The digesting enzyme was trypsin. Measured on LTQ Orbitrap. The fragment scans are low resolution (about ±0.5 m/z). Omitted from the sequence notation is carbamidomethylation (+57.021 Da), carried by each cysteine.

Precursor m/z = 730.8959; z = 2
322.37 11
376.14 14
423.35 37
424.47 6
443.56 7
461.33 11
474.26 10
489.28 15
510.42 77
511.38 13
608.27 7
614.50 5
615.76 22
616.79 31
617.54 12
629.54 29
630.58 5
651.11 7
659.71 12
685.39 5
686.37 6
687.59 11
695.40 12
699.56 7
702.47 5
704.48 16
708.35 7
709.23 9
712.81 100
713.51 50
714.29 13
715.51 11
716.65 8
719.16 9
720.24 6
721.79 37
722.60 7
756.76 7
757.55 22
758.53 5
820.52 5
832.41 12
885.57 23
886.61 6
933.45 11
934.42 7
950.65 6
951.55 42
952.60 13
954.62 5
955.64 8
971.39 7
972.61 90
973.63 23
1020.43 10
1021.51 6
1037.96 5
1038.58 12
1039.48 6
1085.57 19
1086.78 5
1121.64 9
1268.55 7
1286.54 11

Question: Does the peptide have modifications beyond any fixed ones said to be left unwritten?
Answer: Yes, namely a heavy SILAC label on R12.

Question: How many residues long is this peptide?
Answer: A total of 12 residues.

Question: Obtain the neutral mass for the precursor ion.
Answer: A neutral mass of 1459.777 Da follows from (m/z − 1.00728) × 2.

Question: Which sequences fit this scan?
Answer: IDFISQQLSTFR(+6)
Match confidence: 99%
Could also be: none found

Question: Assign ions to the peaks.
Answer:
376.14 b3
443.56 y7^2+
461.33 a4
489.28 b4
616.79 y10^2+
629.54 y5
630.58 y5 iso1
686.37 b6-H2O
704.48 b6
721.79 precursor-H2O^2+
757.55 y6
758.53 y6 iso1
832.41 b7
885.57 y7
886.61 y7 iso1
954.62 y8-H2O
955.64 y8-NH3
972.61 y8
973.63 y8 iso1
1085.57 y9

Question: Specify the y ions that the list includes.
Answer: y5, y6, y7, y8, y9 and y10.

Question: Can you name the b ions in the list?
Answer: b3, b4, b6 and b7.